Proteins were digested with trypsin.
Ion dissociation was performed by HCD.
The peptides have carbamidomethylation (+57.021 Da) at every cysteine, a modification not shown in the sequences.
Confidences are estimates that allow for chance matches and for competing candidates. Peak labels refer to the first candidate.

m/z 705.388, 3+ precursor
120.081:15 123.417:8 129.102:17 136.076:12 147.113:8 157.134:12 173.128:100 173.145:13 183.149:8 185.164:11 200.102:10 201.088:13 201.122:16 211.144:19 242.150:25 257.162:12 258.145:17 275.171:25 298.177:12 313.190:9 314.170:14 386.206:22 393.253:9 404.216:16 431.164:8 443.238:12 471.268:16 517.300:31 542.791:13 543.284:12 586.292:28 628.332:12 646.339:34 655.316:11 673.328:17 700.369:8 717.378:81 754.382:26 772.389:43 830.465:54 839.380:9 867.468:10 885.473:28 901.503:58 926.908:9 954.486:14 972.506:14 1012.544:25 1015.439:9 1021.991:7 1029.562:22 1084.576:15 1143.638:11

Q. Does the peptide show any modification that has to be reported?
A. Modified: yes (oxidation on M6).

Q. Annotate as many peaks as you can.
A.
- 173.13: a2
- 717.38: y6
- 901.50: y8
- 830.47: y7
- 646.34: y5
- 517.30: y4
- 586.29: int(PLLM[+15.9949]D)
- 1012.54: y9-17
- 242.15: int(IQ)
- 275.17: y2
- 1029.56: y9
- 386.21: y3-18
- 211.14: int(LP)
- 129.10: y1-18
- 258.15: y2-17
- 673.33: int(PLLM[+15.9949]DS)
- 201.12: b2
- 471.27: int(PLLM[+15.9949])
- 404.22: y3
- 972.51: b9
- 314.17: int(LAE)
- 201.09: int(AE)
- 257.16: y2-18
- 298.18: b3
- 628.33: y5-18
- 200.10: int(QA)
- 393.25: b4-18
- 313.19: int(IQA)
- 147.11: y1
- 183.15: int(LP-28)

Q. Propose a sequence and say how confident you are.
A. SLPLLM[+15.9949]DSVIQALAELEQK
Estimated confidence: 98%
Competing matches: nothing close